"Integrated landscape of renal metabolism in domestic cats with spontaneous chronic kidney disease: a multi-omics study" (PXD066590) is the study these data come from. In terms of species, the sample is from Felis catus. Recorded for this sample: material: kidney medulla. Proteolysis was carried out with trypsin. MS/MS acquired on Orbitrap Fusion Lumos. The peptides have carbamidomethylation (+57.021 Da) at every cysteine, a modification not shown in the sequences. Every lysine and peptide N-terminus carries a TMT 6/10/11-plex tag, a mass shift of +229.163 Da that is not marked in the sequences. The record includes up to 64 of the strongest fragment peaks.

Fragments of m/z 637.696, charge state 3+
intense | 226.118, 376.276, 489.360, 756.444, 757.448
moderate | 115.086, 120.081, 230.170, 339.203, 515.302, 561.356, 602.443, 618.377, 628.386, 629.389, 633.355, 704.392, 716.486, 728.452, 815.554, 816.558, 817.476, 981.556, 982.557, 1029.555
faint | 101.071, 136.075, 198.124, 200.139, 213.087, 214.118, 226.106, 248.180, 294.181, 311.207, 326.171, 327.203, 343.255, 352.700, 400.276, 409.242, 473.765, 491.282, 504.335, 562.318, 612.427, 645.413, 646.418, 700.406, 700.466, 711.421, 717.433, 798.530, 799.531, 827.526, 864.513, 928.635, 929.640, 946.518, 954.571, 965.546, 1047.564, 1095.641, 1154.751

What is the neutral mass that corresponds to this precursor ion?
1910.066 Da [(m/z − 1.00728) × 3].

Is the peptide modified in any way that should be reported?
No reportable modification.

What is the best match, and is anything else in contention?
#1 NFAAALETFVGGQK (confident)

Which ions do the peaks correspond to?
immonium Q = 101.071; immonium F = 120.081; AAA internal = 214.118; tag ion = 230.170; AAAL internal = 327.203; y(1) = 376.276; b(2) = 491.282; y(2) = 504.335; y(3) = 561.356; b(3) = 562.318; y(4) = 618.377; b(4) = 633.355; b(5) = 704.392; b(6) = 817.476; y(6) = 864.513; b(7) = 946.518; b(8)-H2O = 1029.555; b(8) = 1047.564
Apparently also in the isolation window: IGDLQPQIVNLLK [z=3] - b(2) = 400.276; y(2) = 489.360; b(3) = 515.302; y(3) = 602.443; b(4) = 628.386; y(4) = 716.486; b(5) = 756.444; y(5) = 815.554; y(6) = 928.635; b(7) = 981.556